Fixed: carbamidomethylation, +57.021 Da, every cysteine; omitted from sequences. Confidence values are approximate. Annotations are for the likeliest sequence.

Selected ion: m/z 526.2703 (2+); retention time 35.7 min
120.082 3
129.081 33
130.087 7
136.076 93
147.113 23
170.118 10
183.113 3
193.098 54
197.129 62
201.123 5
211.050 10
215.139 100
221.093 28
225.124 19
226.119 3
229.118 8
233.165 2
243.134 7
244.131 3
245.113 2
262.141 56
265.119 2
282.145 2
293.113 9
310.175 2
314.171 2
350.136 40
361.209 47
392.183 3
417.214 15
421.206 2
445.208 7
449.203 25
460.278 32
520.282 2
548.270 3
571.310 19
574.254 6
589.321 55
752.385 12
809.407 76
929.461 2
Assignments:
* 147.11 = y1 +K
* 262.14 = y2 +D
* 361.21 = y3 +V
* 460.28 = y4 +V
* 589.32 = y5 +E
* 752.39 = y6 +Y
* 809.41 = y7 +G
* 243.13 = b2 +EI
* 130.09 = y1-17
* 244.13 = y2-18
* 245.11 = y2-17
* 571.31 = y5-18
* 225.12 = b2-18
* 282.15 = b3-18
* 445.21 = b4-18
* 574.25 = b5-18
* 215.14 = a2
* 193.10 = int(GY-28)
* 201.12 = int(EV-28)
* 221.09 = int(GY)
* 229.12 = int(EV)
* 265.12 = int(YE-28)
* 293.11 = int(YE)
* 314.17 = int(VVD)
* 350.14 = int(GYE)
* 392.18 = int(YEV)
* 449.20 = int(GYEV)
* 136.08 = immonium Y
Leading candidate: EIGYEVVDK (confidence 99%)
Precursor error: +2.6 ppm; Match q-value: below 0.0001; Protein match: Leu/Ile/Val-binding protein homolog 4 (BruAb2_0024, Q57A58); Neutral mass: 1050.526 Da

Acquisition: Source species: Brucella abortus. Proteolytic enzyme: trypsin. Measured on Q Exactive.